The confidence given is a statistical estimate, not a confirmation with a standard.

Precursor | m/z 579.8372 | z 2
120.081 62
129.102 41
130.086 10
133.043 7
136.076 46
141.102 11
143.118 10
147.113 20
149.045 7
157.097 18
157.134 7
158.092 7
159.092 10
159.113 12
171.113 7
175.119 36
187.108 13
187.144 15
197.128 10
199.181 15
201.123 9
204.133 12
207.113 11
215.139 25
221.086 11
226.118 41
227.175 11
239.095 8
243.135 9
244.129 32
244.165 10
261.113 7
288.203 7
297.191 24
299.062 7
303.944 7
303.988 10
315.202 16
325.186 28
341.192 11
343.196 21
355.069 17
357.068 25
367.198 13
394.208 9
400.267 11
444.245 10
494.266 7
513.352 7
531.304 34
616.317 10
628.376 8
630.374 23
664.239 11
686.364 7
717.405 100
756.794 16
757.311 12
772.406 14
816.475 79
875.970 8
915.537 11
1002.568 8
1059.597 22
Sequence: VGSVVSVGWLR
P(correct): 0.99
Elemental formula: C53H87N15O14 | Calculated mass: 1157.6557 Da | Mass error: +3.6 ppm | Intensity explained: 49% | Backbone bonds with an ion: 9 of 10 | Organism: Homo sapiens
Ion assignments: y_6 (717.405); y_7 (816.475); b_3-H2O (226.118); a_2 (129.102); y_1 (175.119); y_4 (531.304); b_3 (244.129); b_4-H2O (325.186); y_5 (630.374); y_10 (1059.597); b_4 (343.196); b_2 (157.097); a_4 (315.202); internal SV (187.108); internal SV-CO (159.113); y_8 (915.537); imm. W (159.092); y_9 (1002.568); y_2 (288.203); y_1-NH3 (158.092)

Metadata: Sample organism: Homo sapiens. The sample: run type: blank. Proteins were proteolysed with trypsin. Measured on Q Exactive HF (HCD).